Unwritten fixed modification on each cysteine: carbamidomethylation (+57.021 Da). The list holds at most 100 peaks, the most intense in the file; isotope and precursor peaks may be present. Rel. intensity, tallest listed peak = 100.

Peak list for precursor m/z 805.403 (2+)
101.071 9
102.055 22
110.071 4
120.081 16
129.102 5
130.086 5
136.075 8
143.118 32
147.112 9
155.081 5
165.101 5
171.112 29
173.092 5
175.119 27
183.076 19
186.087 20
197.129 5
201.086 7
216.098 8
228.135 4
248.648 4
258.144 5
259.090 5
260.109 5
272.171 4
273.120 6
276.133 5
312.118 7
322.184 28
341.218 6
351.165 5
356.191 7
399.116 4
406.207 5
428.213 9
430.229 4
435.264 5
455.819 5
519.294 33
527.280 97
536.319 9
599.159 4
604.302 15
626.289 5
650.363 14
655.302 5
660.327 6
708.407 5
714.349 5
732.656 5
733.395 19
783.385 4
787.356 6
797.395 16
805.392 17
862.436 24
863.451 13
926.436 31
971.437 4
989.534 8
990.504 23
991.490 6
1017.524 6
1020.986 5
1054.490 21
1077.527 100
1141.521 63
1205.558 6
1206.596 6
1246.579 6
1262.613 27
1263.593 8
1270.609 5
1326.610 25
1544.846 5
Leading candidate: LGIGQSQEM[Oxidation]NTLFR
Confidence in the match: 0.99
Calculated monoisotopic mass: 1608.7930 Da
Share of listed intensity explained: 58%
Cleavages seen: 12 of 13
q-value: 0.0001
Precursor neutral mass: 1608.791 Da
Stretches of unproven order: L1-G2
Explained peaks:
175.119  y1
322.184  y2
435.264  y3
536.319  y4
650.363  y5
797.395  y6
926.436  y7
1054.490  y8
1141.521  y9
1326.610  y11
171.112  b2
341.218  b4
519.294  y4-NH3
733.395  y6-CH4SO
862.436  y7-CH4SO
1077.527  y9-CH4SO
626.289  y10-H2O++
1262.613  y11-CH4SO
655.302  y11-NH3++
1270.609  b12-H2O
143.118  a2
228.135  internal GIG
273.120  internal GQS
356.191  internal GIGQ
101.071  imm Q
102.055  imm E
120.081  imm F

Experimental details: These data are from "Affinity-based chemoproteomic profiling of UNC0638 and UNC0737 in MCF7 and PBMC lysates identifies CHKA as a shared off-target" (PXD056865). This one is from Homo sapiens. The sample: strain: peripheral blood mononuclear cells; material: whole cell lysate; extract: affinity pull-down on immobilised UNC0965 (biotinylated UNC0638). Enzyme: trypsin. The data come from Q Exactive. Processing: isotope clusters collapsed and converted to charge 1; other peaks left as measured.